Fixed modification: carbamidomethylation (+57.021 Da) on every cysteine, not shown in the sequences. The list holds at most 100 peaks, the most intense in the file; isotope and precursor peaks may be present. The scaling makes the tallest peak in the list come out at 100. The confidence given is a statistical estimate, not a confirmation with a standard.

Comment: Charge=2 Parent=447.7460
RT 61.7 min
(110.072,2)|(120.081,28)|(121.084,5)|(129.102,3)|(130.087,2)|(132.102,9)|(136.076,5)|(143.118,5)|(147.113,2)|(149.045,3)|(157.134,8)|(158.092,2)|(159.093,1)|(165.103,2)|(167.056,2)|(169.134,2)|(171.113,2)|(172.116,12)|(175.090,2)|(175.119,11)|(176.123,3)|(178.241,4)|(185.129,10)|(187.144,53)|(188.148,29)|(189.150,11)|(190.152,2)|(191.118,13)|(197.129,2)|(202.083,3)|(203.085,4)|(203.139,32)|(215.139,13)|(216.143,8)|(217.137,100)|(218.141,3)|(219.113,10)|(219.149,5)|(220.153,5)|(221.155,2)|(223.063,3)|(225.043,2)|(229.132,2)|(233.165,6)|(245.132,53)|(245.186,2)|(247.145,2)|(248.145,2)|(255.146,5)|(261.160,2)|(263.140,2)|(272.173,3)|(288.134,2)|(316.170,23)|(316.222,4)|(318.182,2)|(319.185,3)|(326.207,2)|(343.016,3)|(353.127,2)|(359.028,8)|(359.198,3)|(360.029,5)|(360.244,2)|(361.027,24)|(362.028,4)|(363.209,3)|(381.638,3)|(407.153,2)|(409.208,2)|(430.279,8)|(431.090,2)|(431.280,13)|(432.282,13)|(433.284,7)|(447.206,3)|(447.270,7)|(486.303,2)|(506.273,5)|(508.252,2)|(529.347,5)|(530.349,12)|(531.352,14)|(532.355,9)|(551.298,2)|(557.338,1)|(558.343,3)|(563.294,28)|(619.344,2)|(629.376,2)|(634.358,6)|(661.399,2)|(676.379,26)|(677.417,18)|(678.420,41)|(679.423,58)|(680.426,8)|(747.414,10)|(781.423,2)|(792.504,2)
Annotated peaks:
Imm-F	120.081
y5	563.294
y6	676.379
a2	191.118
y1	175.119
b2	219.113
y7	747.414
y2-17	255.146
y4	506.273
Imm-F isotope	121.084
y1 isotope	176.123
y2	272.173
y1-17	158.092
ID: FALGFSPR [0.99]
Modifications: none
Elemental formula: C43H63N11O10
Precursor mass error: +1.7 ppm
Share of listed intensity explained: 16%
Observed mass: 893.477 Da

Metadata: The sample derives from Moorella thermoacetica ATCC 39073. Sample details: strain: ATCC 39073. Cleavage enzyme: trypsin. The measurements used Orbitrap Fusion Lumos as the mass spectrometer and HCD for fragmentation.